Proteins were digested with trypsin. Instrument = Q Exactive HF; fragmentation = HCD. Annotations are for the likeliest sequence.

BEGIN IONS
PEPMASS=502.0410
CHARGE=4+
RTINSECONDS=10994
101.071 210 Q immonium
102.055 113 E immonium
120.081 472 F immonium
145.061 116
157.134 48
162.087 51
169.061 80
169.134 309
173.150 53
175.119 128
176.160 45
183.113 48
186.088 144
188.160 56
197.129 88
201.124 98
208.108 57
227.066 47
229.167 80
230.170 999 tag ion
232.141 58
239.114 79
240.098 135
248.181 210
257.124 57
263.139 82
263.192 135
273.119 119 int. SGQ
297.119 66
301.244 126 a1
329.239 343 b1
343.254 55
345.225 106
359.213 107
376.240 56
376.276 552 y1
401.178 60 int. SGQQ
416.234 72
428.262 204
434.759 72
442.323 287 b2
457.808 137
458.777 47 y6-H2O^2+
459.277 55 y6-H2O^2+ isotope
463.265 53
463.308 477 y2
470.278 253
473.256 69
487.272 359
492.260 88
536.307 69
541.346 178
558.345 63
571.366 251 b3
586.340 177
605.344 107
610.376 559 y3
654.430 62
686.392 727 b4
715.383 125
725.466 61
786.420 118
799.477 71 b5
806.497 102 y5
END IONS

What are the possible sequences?
[+229.1629]-VLEDLSGQQPVFSK[+229.1629] (confidence 99%)

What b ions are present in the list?
b1, b2, b3, b4 and b5.

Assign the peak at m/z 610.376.
mz=610.376; ion=y3; description=the last 3 residues (FSK), charge 1+

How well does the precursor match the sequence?
Taking 502.0397 as the calculated m/z, the error equals +2.6 ppm.